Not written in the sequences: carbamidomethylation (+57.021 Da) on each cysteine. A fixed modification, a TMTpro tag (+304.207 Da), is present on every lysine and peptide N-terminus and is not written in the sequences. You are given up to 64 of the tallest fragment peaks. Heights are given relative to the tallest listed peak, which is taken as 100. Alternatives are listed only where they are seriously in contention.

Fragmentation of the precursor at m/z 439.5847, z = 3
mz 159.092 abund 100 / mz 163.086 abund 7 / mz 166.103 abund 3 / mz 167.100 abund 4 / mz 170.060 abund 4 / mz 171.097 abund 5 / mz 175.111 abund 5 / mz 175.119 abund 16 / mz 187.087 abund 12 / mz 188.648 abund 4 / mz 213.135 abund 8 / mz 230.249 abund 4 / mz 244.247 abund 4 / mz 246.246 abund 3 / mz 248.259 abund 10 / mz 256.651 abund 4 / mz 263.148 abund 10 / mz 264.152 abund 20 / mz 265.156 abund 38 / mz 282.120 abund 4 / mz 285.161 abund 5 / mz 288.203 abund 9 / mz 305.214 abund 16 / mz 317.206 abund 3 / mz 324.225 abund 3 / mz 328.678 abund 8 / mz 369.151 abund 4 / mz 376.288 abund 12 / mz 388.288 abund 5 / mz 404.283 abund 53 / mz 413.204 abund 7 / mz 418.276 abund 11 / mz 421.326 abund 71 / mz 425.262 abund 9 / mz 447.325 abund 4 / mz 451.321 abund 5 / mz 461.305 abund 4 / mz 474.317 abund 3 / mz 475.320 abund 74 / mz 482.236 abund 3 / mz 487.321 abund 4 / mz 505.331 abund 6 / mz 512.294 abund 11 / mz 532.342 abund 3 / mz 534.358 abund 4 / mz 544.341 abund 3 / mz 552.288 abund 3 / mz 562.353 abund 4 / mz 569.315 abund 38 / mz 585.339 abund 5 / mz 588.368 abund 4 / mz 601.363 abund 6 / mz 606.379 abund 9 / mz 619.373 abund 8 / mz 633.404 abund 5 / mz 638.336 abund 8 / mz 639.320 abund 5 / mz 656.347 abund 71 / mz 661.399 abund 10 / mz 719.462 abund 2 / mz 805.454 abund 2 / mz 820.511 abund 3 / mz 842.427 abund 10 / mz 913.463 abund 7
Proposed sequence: VAWSGSHIR 0.99
Mods: only the fixed ones
Elemental formula: C53[13C]7H94N16[15N]2O15
Monoisotopic mass: 1315.7322 Da
Precursor mass error: +0.1 ppm
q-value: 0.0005
Source protein: Ryanodine receptor 2 (Ryr2, E9Q401)
Protein's organism: Mus musculus
Order taken from the database: none
Ions assigned: imm W = 159.09, y1 = 175.12, y3^2 = 213.14, y4^2 = 256.65, int GSH = 282.12, y5^2 = 285.16, y2 = 288.20, whole tag = 305.21, y6^2 = 328.68, int SGSH = 369.15, a1 = 376.29, b1 = 404.28, y7-NH3^2 = 413.20, y3 = 425.26, a2 = 447.33, b2 = 475.32, y4 = 512.29, y5-NH3 = 552.29, y5 = 569.32, a3 = 633.40, y6-H2O = 638.34, y6-NH3 = 639.32, y6 = 656.35, b3 = 661.40, b5 = 805.45, y7 = 842.43, y8 = 913.46

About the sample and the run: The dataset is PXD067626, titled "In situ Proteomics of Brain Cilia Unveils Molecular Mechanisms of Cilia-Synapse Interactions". The sample was obtained from Mus musculus. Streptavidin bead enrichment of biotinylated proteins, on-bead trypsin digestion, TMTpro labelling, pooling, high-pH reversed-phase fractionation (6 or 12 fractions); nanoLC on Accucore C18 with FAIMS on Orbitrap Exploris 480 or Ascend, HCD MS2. Recorded for this sample: extract: streptavidin-enriched biotinylated proteins; fraction: fraction 10. Digestion was done with trypsin. Method used for fragmentation: HCD.